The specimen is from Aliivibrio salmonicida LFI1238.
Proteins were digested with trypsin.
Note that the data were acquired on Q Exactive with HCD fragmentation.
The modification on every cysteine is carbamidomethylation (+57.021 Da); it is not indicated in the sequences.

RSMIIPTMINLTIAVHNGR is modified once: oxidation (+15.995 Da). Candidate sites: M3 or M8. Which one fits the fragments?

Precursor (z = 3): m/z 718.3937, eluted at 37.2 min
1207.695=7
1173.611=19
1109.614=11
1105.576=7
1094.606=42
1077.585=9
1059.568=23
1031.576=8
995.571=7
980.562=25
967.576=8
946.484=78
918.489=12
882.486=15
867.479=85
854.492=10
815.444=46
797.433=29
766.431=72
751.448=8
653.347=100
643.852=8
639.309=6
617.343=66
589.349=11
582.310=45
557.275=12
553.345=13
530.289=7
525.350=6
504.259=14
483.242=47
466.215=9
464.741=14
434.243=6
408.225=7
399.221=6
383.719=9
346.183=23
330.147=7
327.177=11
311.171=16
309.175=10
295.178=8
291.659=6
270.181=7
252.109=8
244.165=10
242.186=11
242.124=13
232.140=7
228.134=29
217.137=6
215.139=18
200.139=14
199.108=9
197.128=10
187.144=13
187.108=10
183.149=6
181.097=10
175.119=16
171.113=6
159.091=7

The modification is placed on M3, which gives RSM(+15.99)IIPTMINLTIAVHNGR. Placement on M3 fits b4 at 504.259, b5 at 617.343 and b7 at 815.444; placement on M8 does not.

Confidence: very strong
Assignments:
ion	m/z
y6	653.347
y8	867.479
b8	946.484
y7	766.431
b5	617.343
y4	483.242
b7	815.444
y5	582.310
y10	1094.606
b7-H2O	797.433
int IN	228.134
y9	980.562
b9	1059.568
y3	346.183
b10	1173.611
int LT	215.139
y1	175.119
b8-CH4SO	882.486
b4	504.259
b8-H2O++	464.741
int IN-CO	200.139
int LT-CO	187.144
y4++	242.124
b5-CH4SO	553.345
a8	918.489
int PTMIN	557.275
a5	589.349
y6++	327.177
b10-CH4SO	1109.614
int LT-H2O	197.128
int PT-H2O	181.097
b5++	309.175
y7++	383.719
y10-NH3	1077.585
y4-NH3	466.215
int PT	199.108
b7-CH4SO	751.448
a9	1031.576
b11++	643.852
int HN	252.109
int PTM	330.147
b9-CH4SO	995.571
y2	232.140
b7++	408.225
b9++	530.289
y11	1207.695
y5++	291.659
y8++	434.243
b7-H2O++	399.221
int AV	171.113